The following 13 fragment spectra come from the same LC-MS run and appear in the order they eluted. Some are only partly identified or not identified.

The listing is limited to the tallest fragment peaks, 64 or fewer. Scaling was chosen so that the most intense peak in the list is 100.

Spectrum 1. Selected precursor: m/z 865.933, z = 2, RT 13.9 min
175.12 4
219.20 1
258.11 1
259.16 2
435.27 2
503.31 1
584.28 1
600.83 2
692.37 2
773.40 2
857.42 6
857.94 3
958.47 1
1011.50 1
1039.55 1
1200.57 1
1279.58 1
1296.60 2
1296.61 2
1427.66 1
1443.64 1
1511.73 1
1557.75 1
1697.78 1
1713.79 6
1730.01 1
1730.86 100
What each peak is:
y1 +R 175.12
y3 +FL 435.27
y5 +QE 692.37
y7 +HE 958.47
y10 +AGN 1200.57
b7 773.40
b10(2+) +HEQ 584.28
b11 +E 1296.61
y13-NH3 1557.75
b11-NH3 1279.58
p-NH3(2+) 857.42
p 1730.86
Sequences that fit:
1. RFNLAGNHEQEFLR (90%)

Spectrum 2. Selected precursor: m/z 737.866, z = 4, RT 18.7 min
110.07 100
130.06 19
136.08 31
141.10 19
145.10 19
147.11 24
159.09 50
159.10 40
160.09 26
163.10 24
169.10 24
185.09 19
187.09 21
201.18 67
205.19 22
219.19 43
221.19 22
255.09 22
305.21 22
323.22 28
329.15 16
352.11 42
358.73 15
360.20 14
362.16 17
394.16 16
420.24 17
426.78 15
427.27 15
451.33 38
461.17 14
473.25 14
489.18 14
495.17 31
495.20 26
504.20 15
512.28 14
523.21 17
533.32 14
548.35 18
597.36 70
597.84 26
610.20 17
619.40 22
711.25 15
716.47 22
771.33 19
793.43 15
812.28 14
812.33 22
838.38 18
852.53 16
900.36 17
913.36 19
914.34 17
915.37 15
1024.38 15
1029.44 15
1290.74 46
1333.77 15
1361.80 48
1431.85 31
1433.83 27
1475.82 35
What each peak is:
y4 610.20
y5 +T 711.25
y7 +TT 913.36
b2 +[iTRAQ8plex]-K[iTRAQ8plex]D 852.53
b2(2+) 426.78
b5(2+) +LNN 597.36
b6 +P 1290.74
b7 +A 1361.80
y8-NH3 1024.38
Imm-W 159.09
intact tag 305.21
Sequences that fit:
1. [iTRAQ8plex]-K[iTRAQ8plex]DLNNPAALSSWQTTTDC[Carbamidomethyl]C[Carbamidomethyl]R picked at isotope +2 (35%)

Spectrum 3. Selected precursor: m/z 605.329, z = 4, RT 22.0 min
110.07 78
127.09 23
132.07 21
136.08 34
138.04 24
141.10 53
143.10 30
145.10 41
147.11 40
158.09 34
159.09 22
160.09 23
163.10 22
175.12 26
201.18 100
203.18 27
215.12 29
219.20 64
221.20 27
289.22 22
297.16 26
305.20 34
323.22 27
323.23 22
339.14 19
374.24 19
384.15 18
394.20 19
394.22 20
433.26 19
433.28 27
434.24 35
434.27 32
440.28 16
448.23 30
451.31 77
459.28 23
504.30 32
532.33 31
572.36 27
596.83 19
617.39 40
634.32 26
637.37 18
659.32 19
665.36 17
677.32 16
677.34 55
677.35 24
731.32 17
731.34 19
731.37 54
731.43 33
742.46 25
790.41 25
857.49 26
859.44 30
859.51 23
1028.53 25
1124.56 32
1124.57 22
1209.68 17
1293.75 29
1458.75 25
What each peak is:
y1 +R 175.12
y3 +WS 448.23
y4 +W 634.32
y5 +P 731.37
y9 1124.56
b3 +[iTRAQ8plex]-EQD 677.34
b4 +L 790.41
b6 +AK[iTRAQ8plex] 1293.75
y1-NH3 158.09
b3-H2O 659.32
Imm-W 159.09
Sequences that fit:
1. [iTRAQ8plex]-EQDLAK[iTRAQ8plex]PPAQPWWSR picked at isotope +1 (99%)

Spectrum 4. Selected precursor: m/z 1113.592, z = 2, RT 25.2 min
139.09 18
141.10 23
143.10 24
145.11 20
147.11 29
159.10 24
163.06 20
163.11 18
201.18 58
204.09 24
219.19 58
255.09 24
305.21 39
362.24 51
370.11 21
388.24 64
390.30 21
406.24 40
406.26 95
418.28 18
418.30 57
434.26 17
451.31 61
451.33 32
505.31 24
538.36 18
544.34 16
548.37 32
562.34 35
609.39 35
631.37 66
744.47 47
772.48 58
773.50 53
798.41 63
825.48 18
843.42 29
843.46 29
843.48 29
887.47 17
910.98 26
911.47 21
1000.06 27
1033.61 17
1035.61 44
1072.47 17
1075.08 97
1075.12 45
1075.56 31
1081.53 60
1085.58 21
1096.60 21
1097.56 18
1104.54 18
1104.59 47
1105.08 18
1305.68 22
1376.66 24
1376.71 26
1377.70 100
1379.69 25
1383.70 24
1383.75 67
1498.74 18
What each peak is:
y4 825.48
y6 +PL 1035.61
y9 +FNS 1383.75
y11(2+) +PN[Deamidated] 798.41
y13(2+) +PQ 910.98
b1 +[iTRAQ8plex]-T 406.26
b3 +PQ 631.37
b5 +PN[Deamidated] 843.46
b10-H2O 1383.70
p-H2O(2+) 1104.59
p-NH3(2+) 1105.08
Sequences that fit:
1. [iTRAQ8plex]-TPQPN[Deamidated]FNSPLC[Carbamidomethyl]TLK[iTRAQ8plex] (30%)

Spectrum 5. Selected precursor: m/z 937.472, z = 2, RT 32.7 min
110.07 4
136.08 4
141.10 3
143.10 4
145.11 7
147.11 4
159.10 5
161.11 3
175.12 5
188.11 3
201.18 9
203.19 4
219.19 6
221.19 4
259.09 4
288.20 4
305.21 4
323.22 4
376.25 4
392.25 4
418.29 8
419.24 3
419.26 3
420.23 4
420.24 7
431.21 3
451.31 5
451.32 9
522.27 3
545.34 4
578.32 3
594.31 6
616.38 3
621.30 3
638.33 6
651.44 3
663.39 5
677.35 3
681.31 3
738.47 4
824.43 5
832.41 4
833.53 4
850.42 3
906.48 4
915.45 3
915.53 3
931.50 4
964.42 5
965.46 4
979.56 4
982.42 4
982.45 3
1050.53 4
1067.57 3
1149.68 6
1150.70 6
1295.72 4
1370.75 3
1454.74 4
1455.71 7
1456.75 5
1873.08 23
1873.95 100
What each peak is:
y1 +R 175.12
y2 +I 288.20
y3 +M 419.24
y5 +SN[Deamidated] 621.30
y8 +ALT 906.48
y10 +GS 1050.53
y13(2+) +GFV 677.35
y14 +T 1454.74
b1 +[iTRAQ8plex]-D 420.24
b3 +TG 578.32
b12 1455.71
a1 392.25
Sequences that fit:
1. [iTRAQ8plex]-DTGFVGSALTSN[Deamidated]MIR (80%)

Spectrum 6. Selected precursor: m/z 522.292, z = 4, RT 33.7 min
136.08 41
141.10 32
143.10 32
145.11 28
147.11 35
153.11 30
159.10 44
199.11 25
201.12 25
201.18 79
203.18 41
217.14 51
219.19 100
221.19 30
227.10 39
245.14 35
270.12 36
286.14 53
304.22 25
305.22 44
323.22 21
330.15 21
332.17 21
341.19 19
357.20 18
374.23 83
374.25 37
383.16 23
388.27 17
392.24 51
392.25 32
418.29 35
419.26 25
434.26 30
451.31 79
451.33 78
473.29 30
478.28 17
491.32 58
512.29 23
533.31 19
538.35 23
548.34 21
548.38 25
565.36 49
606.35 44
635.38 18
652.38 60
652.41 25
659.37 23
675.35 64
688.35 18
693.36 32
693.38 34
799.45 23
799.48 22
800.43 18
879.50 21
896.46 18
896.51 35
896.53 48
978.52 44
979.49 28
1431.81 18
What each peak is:
y1 +K[iTRAQ8plex] 451.33
y2 +N 565.36
y3 +S 652.38
y4 +F 799.45
y5 +P 896.51
b1 +[iTRAQ8plex]-S 392.24
b2 +V 491.32
b3 +N[Deamidated] 606.35
b4 +S 693.38
b7 +LGD 978.52
y2-NH3 548.34
y3-NH3 635.38
y5-NH3 879.50
b2-H2O 473.29
b4-H2O 675.35
intact tag 305.22
Sequences that fit:
1. [iTRAQ8plex]-SVN[Deamidated]SLGDLVPFSNK[iTRAQ8plex] (99%)

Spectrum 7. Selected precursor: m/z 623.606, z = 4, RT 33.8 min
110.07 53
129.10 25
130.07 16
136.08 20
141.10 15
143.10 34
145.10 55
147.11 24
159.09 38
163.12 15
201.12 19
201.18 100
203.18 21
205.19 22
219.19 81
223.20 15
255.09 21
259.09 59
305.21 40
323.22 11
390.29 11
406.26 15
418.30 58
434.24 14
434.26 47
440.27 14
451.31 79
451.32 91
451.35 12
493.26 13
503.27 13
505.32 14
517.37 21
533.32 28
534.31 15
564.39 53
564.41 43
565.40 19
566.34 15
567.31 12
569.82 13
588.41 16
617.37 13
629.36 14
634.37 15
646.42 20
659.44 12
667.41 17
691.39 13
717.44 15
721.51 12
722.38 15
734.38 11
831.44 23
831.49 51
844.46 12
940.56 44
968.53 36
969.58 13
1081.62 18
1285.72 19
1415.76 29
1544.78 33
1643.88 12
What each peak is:
y1 +K[iTRAQ8plex] 451.32
y2 +L 564.41
b1 +[iTRAQ8plex]-E 434.26
b2 +V 533.32
b3 +L 646.42
b4 +A 717.44
b6 +GG 831.49
b7 +H 968.53
b8 +L 1081.62
b9(2+) +G 569.82
b10 +F 1285.72
b10-H2O(2+) 634.37
a1 406.26
a2 505.32
a7 940.56
Imm-H 110.07
Sequences that fit:
1. [iTRAQ8plex]-EVLAGGHLGFEEVQGVLK[iTRAQ8plex] picked at isotope +1 (98%)

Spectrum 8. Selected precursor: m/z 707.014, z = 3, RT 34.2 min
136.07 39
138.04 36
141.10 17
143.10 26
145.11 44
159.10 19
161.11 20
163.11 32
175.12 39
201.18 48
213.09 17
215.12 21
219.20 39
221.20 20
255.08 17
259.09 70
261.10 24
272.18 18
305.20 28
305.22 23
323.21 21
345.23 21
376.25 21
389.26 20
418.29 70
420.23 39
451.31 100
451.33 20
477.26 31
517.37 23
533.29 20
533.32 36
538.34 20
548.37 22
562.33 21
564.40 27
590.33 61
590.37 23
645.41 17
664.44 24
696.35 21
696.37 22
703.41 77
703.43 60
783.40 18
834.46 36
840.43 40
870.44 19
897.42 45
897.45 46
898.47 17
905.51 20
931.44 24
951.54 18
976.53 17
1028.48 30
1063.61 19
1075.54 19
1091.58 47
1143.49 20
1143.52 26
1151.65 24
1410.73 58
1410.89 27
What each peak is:
y1 +R 175.12
y6 696.37
y7 +S 783.40
y8 +G 840.43
y9 +G 897.45
y10 +M 1028.48
y11 +D 1143.52
b2 +[iTRAQ8plex]-N[Deamidated]G 477.26
b3 +I 590.33
b4 +L 703.43
b5 +M 834.46
b6 +A 905.51
b7 +A 976.53
b8 +D 1091.58
Imm-Y 136.07
Sequences that fit:
1. [iTRAQ8plex]-N[Deamidated]GILMAADMGGSYGSTLR (98%)

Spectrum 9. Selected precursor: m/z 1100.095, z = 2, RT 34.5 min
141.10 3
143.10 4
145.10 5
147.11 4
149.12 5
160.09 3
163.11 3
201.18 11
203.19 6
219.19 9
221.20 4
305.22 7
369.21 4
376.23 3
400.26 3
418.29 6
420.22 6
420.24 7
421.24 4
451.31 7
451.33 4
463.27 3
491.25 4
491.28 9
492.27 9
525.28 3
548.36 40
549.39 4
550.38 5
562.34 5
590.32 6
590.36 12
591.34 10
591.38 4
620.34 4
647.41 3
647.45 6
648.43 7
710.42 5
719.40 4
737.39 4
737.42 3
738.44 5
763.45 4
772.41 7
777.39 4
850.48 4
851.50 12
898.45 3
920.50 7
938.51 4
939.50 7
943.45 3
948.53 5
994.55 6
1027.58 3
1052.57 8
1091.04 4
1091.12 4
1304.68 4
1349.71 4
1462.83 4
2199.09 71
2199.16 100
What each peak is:
y1 +K[iTRAQ8plex] 451.31
y2 +P 548.36
y3 +V 647.45
y5 +WD 948.53
b1 +[iTRAQ8plex]-D 420.24
b2 +A 491.28
b3 +V 590.36
b4 +F 737.42
b7 +LSG 994.55
b4-H2O 719.40
a3 562.34
Sequences that fit:
1. [iTRAQ8plex]-DAVFLSGGPTWDVPK[iTRAQ8plex] picked at isotope +2 (99%)

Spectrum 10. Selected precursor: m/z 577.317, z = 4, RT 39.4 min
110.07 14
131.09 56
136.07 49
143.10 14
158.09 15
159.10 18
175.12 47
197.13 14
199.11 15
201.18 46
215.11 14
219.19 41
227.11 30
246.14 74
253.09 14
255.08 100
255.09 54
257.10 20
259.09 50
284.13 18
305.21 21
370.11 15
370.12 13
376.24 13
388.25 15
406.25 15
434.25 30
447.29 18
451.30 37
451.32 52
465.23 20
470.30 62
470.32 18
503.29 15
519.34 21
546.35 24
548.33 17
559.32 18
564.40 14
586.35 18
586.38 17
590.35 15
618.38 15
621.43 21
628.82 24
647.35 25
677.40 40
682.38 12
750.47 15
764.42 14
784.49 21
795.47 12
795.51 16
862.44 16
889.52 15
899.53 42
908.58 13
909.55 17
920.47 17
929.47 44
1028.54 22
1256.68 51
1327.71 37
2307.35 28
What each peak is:
y1 +K[iTRAQ8plex] 451.32
y2 +I 564.40
y3 +G 621.43
y4 +E 750.47
b1 +[iTRAQ8plex]-A 376.24
b2 +A 447.29
b3 +V 546.35
b4 +M 677.40
b6 +HD 929.47
b7 +V 1028.54
b9 +LD 1256.68
b9(2+) 628.82
b10 +A 1327.71
b14-H2O(2+) 862.44
Imm-H 110.07
intact tag 305.21
Sequences that fit:
1. [iTRAQ8plex]-AAVMHDVLDAMPEGIK[iTRAQ8plex] picked at isotope +1 (99%)

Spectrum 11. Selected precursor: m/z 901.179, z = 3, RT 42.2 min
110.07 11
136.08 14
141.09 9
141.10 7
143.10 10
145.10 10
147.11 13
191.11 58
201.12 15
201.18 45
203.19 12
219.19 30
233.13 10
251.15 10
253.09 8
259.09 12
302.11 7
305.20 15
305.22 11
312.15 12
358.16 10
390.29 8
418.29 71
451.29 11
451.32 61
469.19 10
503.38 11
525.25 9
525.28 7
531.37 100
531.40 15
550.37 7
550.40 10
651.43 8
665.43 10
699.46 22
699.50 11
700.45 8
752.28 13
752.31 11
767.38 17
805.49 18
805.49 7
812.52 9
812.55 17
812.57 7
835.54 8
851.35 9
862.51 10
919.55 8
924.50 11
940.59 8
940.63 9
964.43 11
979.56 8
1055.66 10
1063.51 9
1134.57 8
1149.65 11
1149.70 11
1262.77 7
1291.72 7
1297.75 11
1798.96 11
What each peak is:
y1 +K[iTRAQ8plex] 451.32
y3 +TV 651.43
y5 +PG 805.49
y6 +G 862.51
y7 +G 919.55
y11 1291.72
b1 +[iTRAQ8plex]-L 418.29
b2 +I 531.37
b4 +PA 699.46
b5 +I 812.55
b6 +Q 940.63
b7 +N[Deamidated] 1055.66
b9 +IE 1297.75
a1 390.29
a2 503.38
Sequences that fit:
1. [iTRAQ8plex]-LIPAIQN[Deamidated]IEIVEGSGGPGTVK[iTRAQ8plex] (75%)
2. [iTRAQ8plex]-LIPAIQ[Deamidated]NIEIVEGSGGPGTVK[iTRAQ8plex] (15%)

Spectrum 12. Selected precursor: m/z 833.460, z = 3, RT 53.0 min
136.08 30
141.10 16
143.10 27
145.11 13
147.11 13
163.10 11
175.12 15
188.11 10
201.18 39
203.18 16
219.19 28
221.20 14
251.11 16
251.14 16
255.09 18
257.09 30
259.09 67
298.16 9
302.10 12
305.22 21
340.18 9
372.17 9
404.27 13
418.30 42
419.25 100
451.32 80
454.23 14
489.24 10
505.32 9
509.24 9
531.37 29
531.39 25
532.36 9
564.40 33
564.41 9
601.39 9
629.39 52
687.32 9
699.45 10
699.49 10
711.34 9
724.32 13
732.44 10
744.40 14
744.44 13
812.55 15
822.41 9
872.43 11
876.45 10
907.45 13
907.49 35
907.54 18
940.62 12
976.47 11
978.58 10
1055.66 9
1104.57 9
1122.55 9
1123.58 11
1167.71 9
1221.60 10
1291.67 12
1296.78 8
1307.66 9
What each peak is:
y1 +K[iTRAQ8plex] 451.32
y2 +L 564.40
y5 +DDI 907.54
y6 +A 978.58
b1 +[iTRAQ8plex]-N 419.25
b3 +PL 629.39
b5 +N[Deamidated]Y 907.49
b7 +SQ 1122.55
y11-NH3(2+) 744.44
b7-H2O 1104.57
b9-NH3 1291.67
a3 601.39
internal ADD 302.10
Imm-Y 136.08
Sequences that fit:
1. [iTRAQ8plex]-NPLN[Deamidated]YSQVSVLADDILK[iTRAQ8plex] (95%)

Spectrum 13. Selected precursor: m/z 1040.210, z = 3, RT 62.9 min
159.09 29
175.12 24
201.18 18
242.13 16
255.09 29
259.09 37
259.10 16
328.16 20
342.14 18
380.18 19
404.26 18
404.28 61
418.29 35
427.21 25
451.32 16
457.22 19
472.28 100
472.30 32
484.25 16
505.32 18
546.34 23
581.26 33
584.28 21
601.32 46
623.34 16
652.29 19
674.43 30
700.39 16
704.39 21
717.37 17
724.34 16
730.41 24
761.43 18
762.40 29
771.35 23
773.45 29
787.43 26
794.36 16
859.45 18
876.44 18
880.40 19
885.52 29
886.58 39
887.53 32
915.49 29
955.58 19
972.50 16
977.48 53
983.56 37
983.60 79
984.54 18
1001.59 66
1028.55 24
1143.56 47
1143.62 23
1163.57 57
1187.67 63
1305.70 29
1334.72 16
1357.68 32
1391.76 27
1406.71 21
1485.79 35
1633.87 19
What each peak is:
y1 +R 175.12
y4 +PSI 472.28
y6 +VE 700.39
y7 +S 787.43
y8 +Q 915.49
y10 +DL 1143.62
y12 +DV 1357.68
b1 +[iTRAQ8plex]-I 418.29
b3 +QQ 674.43
b5 +VI 886.58
b6 +D 1001.59
b7 +W 1187.67
b8 +F 1334.72
b9 +G 1391.76
Imm-W 159.09
Sequences that fit:
1. [iTRAQ8plex]-IQQVIDWFGQLQDVDLQSVEPSIR picked at isotope +1 (90%)

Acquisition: Taxon: Arachis hypogaea. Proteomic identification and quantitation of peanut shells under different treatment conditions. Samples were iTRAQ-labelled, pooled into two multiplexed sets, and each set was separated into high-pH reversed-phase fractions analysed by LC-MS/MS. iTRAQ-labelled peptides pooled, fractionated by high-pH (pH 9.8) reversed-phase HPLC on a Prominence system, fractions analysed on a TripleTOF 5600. Sample conditions: run type: fraction series; material: shell; extract: high-pH reversed-phase peptide fraction; itraq channels: mixed treatment conditions. Digestion of the proteins employed trypsin. MS instrument: TripleTOF 5600.